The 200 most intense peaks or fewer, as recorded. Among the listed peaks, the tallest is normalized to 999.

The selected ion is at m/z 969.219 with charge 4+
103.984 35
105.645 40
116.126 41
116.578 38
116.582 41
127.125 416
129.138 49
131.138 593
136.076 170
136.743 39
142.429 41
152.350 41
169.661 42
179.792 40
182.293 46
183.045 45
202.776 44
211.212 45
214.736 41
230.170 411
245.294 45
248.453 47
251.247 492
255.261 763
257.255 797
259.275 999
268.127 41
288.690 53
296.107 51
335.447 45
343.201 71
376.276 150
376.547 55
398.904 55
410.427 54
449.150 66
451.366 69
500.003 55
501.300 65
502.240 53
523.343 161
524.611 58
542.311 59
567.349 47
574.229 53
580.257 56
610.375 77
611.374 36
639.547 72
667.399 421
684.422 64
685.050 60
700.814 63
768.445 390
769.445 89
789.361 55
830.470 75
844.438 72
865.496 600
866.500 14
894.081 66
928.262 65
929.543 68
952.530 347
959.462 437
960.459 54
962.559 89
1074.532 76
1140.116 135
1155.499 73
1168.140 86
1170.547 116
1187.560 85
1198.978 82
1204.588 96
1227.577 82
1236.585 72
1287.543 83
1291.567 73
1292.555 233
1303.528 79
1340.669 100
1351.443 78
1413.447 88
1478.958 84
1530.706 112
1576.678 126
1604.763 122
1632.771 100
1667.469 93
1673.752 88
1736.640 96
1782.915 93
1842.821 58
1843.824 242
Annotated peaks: y1 +K[TMT6plex] (376.28), y2 +F (523.34), y3 +S (610.38), y4 +G (667.40), y5 +T (768.45), y6 +P (865.50), y7 +S (952.53), y9 +C[Carbamidomethyl]D (1227.58), y13 (1673.75), b2 +[TMT6plex]-DR (501.30), b8 (1204.59), b10 +YY (1530.71), b13 +TPD (1843.82), b24++ (1632.77), b8-NH3 (1187.56), immonium Y (136.08), intact tag (230.17), reporter ion (127.13), reporter ion (129.14), reporter ion (131.14), y3 iso1 (611.37), y5 iso1 (769.45), y6 iso1 (866.50)
Best match: [TMT6plex]-DRPPYVSC[Carbamidomethyl]YYTPDK[TMT6plex]TSEEC[Carbamidomethyl]DSPTGSFK[TMT6plex] 99%
PTMs: a TMT 6/10/11-plex tag on the N-terminus, carbamidomethylation on C8, a TMT 6/10/11-plex tag on K14, carbamidomethylation on C19 and a TMT 6/10/11-plex tag on K27
Monoisotopic mass: 3872.8482 Da
Bonds covered: 13 of 26
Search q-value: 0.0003
Order not shown by the fragments: D1-R2, P3-C8, T11-D13, T15-E18, C19-D20

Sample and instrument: Source organism: Mytilus galloprovincialis. Gill proteins extracted in urea/thiourea/CHAPS, pooled (4 gills), acetone-precipitated, reduced, alkylated, trypsin-digested, TMT6plex-labelled, high-pH reversed-phase fractionated (8 fractions); nanoLC-MS/MS on an LTQ Orbitrap Elite. Recorded for this sample: run type: fraction series; material: gills; mixed conditions: control, solvent control (acetone) and TDCPP 10 µg/L at 7 and 28 days; extract: high pH reversed-phase peptide fraction; fraction: fraction 4. Digest: trypsin. Instrument used: LTQ Orbitrap Elite.